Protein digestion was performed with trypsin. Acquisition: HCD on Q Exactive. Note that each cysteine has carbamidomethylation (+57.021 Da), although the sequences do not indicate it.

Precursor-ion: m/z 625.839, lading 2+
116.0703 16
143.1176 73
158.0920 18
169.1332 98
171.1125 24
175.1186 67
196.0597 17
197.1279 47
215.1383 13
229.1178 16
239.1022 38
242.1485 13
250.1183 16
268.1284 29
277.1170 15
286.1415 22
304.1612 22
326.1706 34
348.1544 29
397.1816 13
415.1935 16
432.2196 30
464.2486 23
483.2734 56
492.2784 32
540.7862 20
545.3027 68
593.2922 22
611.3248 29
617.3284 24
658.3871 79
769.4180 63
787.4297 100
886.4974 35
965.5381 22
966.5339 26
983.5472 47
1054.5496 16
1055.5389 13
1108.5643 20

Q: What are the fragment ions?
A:
175.1186  y1
304.1612  y2
432.2196  y3
545.3027  y4
658.3871  y5
787.4297  y6
886.4974  y7
983.5472  y8
492.2784  y8++
540.7862  y9++
171.1125  b2
268.1284  b3
464.2486  b5
593.2922  b6
158.0920  y1-NH3
415.1935  y3-NH3
769.4180  y6-H2O
965.5381  y8-H2O
483.2734  y8-H2O++
250.1183  b3-H2O
143.1176  a2
617.3284  precursor-NH3++
169.1332  PV-CO internal
197.1279  PV internal
229.1178  VE internal
242.1485  LQ internal
326.1706  PVE internal
966.5339  y8-H2O M+1

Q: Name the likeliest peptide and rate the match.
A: GLD(-h2o)PVEILQER
Estimated confidence: fairly high, 90%